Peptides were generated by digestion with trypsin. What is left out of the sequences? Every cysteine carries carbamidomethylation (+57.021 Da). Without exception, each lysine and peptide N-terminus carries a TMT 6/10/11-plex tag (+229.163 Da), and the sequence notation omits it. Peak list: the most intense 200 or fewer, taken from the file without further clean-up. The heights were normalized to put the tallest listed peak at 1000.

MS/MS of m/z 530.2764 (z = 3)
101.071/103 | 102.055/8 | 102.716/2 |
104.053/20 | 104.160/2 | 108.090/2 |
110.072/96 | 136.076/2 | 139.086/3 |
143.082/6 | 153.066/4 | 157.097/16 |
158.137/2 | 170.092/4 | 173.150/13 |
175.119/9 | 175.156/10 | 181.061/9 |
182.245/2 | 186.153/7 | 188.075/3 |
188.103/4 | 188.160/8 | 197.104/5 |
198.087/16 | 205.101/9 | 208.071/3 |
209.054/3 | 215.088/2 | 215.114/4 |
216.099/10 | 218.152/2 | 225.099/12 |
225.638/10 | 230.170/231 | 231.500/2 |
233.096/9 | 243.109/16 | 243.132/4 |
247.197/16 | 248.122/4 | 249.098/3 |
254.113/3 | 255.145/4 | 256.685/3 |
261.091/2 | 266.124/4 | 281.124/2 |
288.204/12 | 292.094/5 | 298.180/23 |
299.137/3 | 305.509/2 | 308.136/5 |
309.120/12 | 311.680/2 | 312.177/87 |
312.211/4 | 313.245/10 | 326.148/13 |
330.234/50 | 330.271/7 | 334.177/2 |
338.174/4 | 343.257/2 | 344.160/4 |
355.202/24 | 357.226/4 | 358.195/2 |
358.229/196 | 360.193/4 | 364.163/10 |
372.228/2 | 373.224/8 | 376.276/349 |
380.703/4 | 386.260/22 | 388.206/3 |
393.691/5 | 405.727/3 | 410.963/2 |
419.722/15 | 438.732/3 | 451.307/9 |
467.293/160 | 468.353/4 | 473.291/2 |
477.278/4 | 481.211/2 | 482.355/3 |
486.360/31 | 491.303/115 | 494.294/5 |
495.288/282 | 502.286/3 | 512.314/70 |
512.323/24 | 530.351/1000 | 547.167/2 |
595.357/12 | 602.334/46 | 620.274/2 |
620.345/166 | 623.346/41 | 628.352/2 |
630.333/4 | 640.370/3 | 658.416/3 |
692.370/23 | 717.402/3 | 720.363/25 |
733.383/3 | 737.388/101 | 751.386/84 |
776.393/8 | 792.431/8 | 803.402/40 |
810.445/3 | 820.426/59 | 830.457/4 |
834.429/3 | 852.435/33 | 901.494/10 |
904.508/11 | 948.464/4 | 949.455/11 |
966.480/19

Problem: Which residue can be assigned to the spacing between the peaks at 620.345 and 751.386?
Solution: gap=131.041; residue=methionine (M); residue mass=131.040

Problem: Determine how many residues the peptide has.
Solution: The peptide is 9 residues long.

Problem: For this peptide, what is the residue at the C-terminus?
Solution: The residue is lysine (K).

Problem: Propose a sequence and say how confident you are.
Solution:
  QHQNTMEDK, 99%

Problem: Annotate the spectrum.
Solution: immonium Q (101.071), immonium E (102.055), immonium M (104.053), immonium H (110.072), int. NT-CO (188.103), int. NT-H2O (198.087), int. TM-CO (205.101), int. QN-CO (215.114), int. NT (216.099), intact tag (230.170), int. TM (233.096), int. QN (243.109), int. ME (261.091), int. HQ (266.124), b3^2 (312.177), a1 (330.234), b1 (358.229), b4-H2O^2 (360.193), y1 (376.276), b5^2 (419.722), a2 (467.293), y2-H2O (473.291), b2-H2O (477.278), y2 (491.303), b2 (495.288), a3 (595.357), y3-H2O (602.334), y3 (620.345), b3 (623.346), b4-NH3 (720.363), b4 (737.388), y4 (751.386), b5-H2O (820.426), y5-H2O (834.429), y5 (852.435), y6-H2O (948.464), y6-NH3 (949.455), y6 (966.480)

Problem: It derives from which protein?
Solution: DNA-dependent protein kinase catalytic subunit (PRKDC, P78527), residues 2351 to 2359.

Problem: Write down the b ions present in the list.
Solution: b1, b2, b3, b4 and b5.

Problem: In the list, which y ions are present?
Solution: y1, y2, y3, y4, y5 and y6.